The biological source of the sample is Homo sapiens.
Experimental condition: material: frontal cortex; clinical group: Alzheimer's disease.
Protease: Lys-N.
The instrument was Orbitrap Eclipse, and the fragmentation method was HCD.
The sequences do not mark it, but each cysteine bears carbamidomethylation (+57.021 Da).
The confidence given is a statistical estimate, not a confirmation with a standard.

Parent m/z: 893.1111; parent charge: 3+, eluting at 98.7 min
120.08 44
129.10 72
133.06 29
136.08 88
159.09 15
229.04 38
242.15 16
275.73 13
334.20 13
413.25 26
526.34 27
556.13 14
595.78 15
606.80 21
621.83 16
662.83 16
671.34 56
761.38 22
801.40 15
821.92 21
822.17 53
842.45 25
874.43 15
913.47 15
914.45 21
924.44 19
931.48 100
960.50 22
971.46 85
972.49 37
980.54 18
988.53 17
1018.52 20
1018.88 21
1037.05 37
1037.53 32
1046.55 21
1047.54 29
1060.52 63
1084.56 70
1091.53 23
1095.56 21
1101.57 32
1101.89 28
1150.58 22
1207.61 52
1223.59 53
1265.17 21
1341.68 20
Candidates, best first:
* KGQVLNSDELQELYEGLRLNNMN [0.99]
Calculated mass: 2676.3177 Da
Mass error: -2.3 ppm
Bonds covered: 15 of 22
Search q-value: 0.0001
From protein: Pyridoxal kinase (PDXK, O00764)
Species: Homo sapiens
Neutral mass: 2676.311 Da
Residues the ladder does not order: K1-V4, N6-D8, G16-L17, L19-N20
Fragment assignments:
133.06 → y1
136.08 → immonium Y
242.15 → LQ internal
413.25 → b4
526.34 → b5
606.80 → b11^2
662.83 → b12-NH3^2
671.34 → b12^2
761.38 → y6
842.45 → b8
914.45 → y8-NH3
931.48 → y8
971.46 → b9
1037.05 → b18^2
1060.52 → y9
1084.56 → b10
1150.58 → b20^2
1207.61 → b21^2
1223.59 → y10
1341.68 → b12